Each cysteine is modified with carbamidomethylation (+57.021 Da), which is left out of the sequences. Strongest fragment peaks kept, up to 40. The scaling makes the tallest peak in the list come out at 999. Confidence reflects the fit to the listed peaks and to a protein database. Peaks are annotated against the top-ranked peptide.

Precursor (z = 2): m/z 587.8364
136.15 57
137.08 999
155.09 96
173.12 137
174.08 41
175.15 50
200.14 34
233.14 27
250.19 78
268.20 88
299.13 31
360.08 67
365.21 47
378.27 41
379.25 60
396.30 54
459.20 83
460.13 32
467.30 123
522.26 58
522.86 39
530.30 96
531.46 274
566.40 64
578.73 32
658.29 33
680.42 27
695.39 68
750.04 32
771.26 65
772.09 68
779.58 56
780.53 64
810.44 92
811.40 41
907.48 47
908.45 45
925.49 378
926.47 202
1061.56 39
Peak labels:
155.09  y1 +K(+8)
268.20  y2 +L
396.30  y3 +Q
467.30  y4 +A
566.40  y5 +V
695.39  y6 +E
810.44  y7 +D
925.49  y8 +D
1061.56  y9 +K(+8)
531.46  y9++
365.21  b3 +LK(+8)D
137.08  y1-H2O
378.27  y3-H2O
379.25  y3-NH3
233.14  b2-NH3
680.42  a6
811.40  y7 iso1
926.47  y8 iso1
Possible sequences:
- LK(+8)DDEVAQLK(+8) [99%]
Elemental formula: C38[13C]12H87N9[15N]4O18
Precursor error: +0.5 ppm
Taxon: Homo sapiens
Measured neutral mass: 1173.658 Da

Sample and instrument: Organism: Homo sapiens. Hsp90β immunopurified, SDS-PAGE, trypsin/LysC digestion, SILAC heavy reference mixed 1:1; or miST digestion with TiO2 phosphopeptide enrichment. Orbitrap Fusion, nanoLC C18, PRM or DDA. For these measurements the instrument was Orbitrap Fusion. Fragment m/z values are accurate only to about 0.5.